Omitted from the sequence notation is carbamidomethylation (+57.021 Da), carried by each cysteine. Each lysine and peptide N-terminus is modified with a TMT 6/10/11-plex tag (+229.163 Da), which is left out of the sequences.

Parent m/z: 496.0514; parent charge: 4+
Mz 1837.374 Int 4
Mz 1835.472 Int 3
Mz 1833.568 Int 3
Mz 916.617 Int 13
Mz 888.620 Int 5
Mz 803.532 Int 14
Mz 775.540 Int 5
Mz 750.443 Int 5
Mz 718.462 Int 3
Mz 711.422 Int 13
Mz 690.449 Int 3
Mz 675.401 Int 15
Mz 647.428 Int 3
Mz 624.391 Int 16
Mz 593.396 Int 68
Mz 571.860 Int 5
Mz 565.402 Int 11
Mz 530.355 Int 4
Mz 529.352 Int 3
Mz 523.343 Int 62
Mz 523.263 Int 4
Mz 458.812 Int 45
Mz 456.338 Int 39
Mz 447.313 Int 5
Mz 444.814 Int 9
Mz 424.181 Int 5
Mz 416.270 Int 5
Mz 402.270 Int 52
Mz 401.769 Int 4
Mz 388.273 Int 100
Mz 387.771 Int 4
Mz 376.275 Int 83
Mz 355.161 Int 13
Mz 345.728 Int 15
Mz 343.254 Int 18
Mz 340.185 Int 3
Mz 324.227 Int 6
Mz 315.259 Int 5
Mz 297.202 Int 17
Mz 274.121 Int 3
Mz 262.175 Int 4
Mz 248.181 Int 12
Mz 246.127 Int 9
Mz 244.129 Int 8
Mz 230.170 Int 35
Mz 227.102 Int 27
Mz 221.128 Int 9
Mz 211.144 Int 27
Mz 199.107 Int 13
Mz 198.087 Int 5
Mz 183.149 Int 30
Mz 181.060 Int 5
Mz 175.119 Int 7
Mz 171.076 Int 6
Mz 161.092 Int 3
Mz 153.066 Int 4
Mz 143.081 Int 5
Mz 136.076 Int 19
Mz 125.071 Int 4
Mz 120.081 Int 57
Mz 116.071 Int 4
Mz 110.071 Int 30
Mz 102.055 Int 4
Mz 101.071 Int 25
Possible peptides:
- LLHPIIPEQSTFK: very high, 99%
Mods: only the fixed ones
Precursor mass error: -2.5 ppm
Protein: Protein SGT1 homolog (Sugt1, Q9CX34)
Residues: 195-207
Neutral mass: 1980.176 Da
Order not shown by the fragments: P7-E8
Peak labels: 101.071 (immonium Q); 102.055 (immonium E); 110.071 (immonium H); 120.081 (immonium F); 183.149 (int. PI-CO); 199.107 (int. PE-CO); 211.144 (int. PI); 227.102 (int. PE); 230.170 (intact tag); 262.175 (y2^2); 297.202 (b3^2); 315.259 (a1); 324.227 (int. PII); 340.185 (int. IPE); 343.254 (b1); 345.728 (b4^2); 355.161 (int. PEQ); 376.275 (y1); 402.270 (b5^2); 456.338 (b2); 458.812 (b6^2); 523.343 (y2); 565.402 (a3); 571.860 (b8^2); 593.396 (b3); 624.391 (y3); 690.449 (b4); 711.422 (y4); 775.540 (a5); 803.532 (b5); 888.620 (a6); 916.617 (b6)

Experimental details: The sample under study is from Mus musculus. The sample: material: primary lung fibroblasts; tmt channels: control, hypoosmotic, hyperosmotic, low temperature, high temperature (duplicates) mixed in one run. Cleavage enzyme: trypsin. Measured on Q Exactive (HCD).